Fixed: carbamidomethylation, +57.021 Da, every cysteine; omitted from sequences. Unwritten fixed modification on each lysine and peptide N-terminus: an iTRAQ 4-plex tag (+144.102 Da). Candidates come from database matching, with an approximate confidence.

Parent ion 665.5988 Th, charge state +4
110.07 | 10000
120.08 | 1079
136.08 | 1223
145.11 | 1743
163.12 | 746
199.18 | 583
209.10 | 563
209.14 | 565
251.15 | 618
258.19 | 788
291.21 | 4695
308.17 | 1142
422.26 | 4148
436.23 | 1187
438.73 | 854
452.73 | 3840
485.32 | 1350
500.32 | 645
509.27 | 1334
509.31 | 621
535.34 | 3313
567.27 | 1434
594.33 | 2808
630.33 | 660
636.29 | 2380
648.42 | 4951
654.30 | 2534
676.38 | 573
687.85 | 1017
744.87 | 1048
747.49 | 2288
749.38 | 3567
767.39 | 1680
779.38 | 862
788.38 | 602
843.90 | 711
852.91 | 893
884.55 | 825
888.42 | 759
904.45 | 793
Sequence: YQMSIHLLEDNSEAHVLLMK
Assignment confidence: high, 99%
PTMs: only the fixed ones
Precursor error: -3.5 ppm
Order not fixed by the main ion series: L8-E9
Peak labels:
imm. H: 110.07
imm. Y: 136.08
whole tag: 145.11
int(AH): 209.10
int(IH): 251.15
y1: 291.21
b1: 308.17
y2: 422.26
b2: 436.23
b6++: 452.73
b7++: 509.27
y3: 535.34
b3: 567.27
b9++: 630.33
b4-H2O: 636.29
y4: 648.42
b4: 654.30
b10++: 687.85
b11++: 744.87
y5: 747.49
b5-H2O: 749.38
b5: 767.39
b12-H2O++: 779.38
b12++: 788.38
b13-H2O++: 843.90
b13++: 852.91
y6: 884.55
b14++: 888.42
b6: 904.45

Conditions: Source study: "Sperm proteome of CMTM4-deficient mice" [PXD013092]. The sample was obtained from Mus musculus. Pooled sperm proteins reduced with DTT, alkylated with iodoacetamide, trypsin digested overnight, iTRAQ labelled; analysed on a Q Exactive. Proteolysis was carried out with trypsin. The mass spectrometer was Q Exactive.